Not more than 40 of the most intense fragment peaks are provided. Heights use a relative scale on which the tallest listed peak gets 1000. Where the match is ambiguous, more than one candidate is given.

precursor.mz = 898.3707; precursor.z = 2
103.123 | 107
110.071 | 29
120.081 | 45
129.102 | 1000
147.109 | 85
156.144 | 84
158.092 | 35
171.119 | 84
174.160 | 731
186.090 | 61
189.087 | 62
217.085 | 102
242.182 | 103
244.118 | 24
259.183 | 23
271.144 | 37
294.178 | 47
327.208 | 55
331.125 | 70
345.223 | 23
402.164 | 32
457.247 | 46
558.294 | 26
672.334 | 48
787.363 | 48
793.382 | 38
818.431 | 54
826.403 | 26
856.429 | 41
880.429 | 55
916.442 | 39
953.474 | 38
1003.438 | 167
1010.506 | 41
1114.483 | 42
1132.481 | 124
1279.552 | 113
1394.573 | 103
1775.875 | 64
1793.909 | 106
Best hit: SENADFESEDNTYFK
Reliability: almost certain
PTMs: none; Formula: C77H106N18O32; Error: +2.7 ppm; Observed mass: 1794.727 Da; Order not shown by the fragments: S1-E2, S8-E9, F14-K15
Identified fragments:
y2	294.178
y3	457.247
y4	558.294
y5	672.334
y6	787.363
y8	1003.438
y9	1132.481
y10	1279.552
y11	1394.573
b2	217.085
b3	331.125
b4	402.164
y1-H2O	129.102
y9-H2O	1114.483
a2	189.087
imm. F	120.081

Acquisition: The digesting enzyme was trypsin.